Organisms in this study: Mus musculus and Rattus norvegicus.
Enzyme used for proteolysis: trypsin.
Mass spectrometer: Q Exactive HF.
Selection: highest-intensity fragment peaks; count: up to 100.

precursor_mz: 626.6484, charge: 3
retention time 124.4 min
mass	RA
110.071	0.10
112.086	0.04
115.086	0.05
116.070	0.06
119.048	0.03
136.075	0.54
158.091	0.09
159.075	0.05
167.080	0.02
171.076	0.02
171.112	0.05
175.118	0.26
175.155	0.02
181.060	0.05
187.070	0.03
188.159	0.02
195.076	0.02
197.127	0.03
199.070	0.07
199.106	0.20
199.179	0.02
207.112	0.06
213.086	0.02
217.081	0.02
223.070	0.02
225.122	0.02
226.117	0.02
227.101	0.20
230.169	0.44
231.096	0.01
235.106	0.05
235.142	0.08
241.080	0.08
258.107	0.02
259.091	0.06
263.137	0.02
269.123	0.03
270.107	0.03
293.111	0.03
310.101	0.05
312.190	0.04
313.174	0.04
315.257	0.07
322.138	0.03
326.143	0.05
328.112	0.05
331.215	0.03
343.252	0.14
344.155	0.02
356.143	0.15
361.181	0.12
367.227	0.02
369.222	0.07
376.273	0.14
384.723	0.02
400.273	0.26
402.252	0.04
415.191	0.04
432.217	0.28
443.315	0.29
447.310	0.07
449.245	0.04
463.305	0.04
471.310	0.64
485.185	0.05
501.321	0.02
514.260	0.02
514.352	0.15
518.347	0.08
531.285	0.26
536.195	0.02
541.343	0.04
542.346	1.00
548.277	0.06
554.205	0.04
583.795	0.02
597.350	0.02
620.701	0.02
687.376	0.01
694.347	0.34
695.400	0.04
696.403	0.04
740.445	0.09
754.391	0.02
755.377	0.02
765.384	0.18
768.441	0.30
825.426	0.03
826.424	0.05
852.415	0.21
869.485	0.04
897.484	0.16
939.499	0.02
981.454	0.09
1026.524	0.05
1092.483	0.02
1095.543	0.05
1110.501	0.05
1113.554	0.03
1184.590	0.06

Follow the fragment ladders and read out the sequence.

For the precursor at m/z 626.6484 in charge state 3+, the neutral mass is 1876.923 Da.

With water plus a proton (19.018) as the starting point, the y ladder from the C-terminus reads:
y1 175.118: +156.100 = R
y? 361.181: +186.063 = tentatively W, or A + D, or E + G, order unknown
y? 432.217: +71.036 = A
y? 531.285: +99.068 = V
y? 694.347: +163.062 = Y
y? 765.384: +71.037 = A
y? 852.415: +87.031 = S
y? 981.454: +129.039 = E
y? 1110.501: +129.047 = E
Whole peptide (MH+) minus the last y ion: 767.43 = a gap (residues unknown)

b series, reading in from the N-terminus, initial value a proton (1.007):
b1 343.252: +342.245 = L/I with the terminal +229.16
b2 400.273: +57.021 = G
b3 471.310: +71.037 = A
b4 542.346: +71.036 = A
b6 768.441: +226.095 = tentatively E + P, order unknown
b7 897.484: +129.043 = E
b8 1026.524: +129.040 = E
b9 1113.554: +87.030 = S
b10 1184.590: +71.036 = A

What the steps support is (+229.16)-LGAA[226.095 Da]EESAYVA[186.063 Da]R; they leave the rest open. Leu and Ile weigh the same, so both are written L.

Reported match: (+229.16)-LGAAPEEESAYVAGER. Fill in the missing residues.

PE accounts for the 226.095 gap (calc. 226.095).
GE accounts for the 186.063 gap (calc. 186.064).
The peptide's calculated mass is 1876.937 Da.

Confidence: very high, 99%
Peak assignments:
112.09: Imm-R-NH3
136.08: Imm-Y
158.09: y(1)-NH3
159.08: internal SA
171.11: internal VA
175.12: y(1)
187.07: internal GE
199.07: internal ES-H2O
199.11: internal PE-CO
207.11: internal AY-CO
217.08: internal ES
227.10: internal PE
230.17: intact tag
231.10: internal EE-CO
235.11: internal AY
235.14: internal YV-CO
241.08: internal EE-H2O
258.11: internal AGE
259.09: internal EE
263.14: internal YV
315.26: a(1)
322.14: internal SAY
343.25: b(1)
344.16: y(3)-NH3
356.14: internal PEE
361.18: y(3)
400.27: b(2)
415.19: y(4)-NH3
432.22: y(4)
443.32: a(3)
471.31: b(3)
485.19: internal PEEE
514.26: y(5)-NH3
514.35: a(4)
531.29: y(5)
542.35: b(4)
694.35: y(6)
740.45: a(6)
765.38: y(7)
768.44: b(6)
852.42: y(8)
869.49: a(7)
897.48: b(7)
981.45: y(9)
1026.52: b(8)
1092.48: y(10)-H2O
1095.54: b(9)-H2O
1110.50: y(10)
1113.55: b(9)
1184.59: b(10)